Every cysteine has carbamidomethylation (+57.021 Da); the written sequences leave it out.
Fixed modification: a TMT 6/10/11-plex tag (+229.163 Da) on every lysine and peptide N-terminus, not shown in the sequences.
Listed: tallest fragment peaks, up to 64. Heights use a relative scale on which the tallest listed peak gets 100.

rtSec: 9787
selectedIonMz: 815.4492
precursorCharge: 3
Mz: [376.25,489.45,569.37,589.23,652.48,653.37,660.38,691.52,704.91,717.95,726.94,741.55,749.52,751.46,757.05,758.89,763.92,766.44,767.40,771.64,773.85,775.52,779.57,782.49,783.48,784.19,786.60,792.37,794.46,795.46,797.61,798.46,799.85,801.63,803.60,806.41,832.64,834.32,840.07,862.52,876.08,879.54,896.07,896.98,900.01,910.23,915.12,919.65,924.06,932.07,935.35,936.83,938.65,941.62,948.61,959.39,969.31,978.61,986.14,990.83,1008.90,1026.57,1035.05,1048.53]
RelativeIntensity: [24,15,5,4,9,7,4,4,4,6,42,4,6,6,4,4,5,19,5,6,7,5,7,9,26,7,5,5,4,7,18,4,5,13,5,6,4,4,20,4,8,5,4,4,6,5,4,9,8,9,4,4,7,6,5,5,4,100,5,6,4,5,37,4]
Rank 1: STTTAEDIEQFLLNYLK (prob. 0.90)
Precursor mass error: +0.2 ppm
Explained intensity: 52%
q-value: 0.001
Taxon: Homo sapiens
Stretches of unproven order: S1-A5, E6-D7, E9-F11
Fragment assignments: {"376.25": "y1", "489.45": "y2", "652.48": "y3", "766.44": "y4", "879.54": "y5", "691.52": "b5", "935.35": "b7", "1048.53": "b8", "726.94": "b11++", "783.48": "b12++", "840.07": "b13++", "978.61": "b15++", "1035.05": "b16++", "767.40": "y4 13C"}

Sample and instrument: Sample species: Homo sapiens. Sample conditions: fraction: 18. The digest was prepared with trypsin. Which instrument and fragmentation? Orbitrap Fusion Lumos and CID. MS2 resolution: low (0.5 m/z tolerance).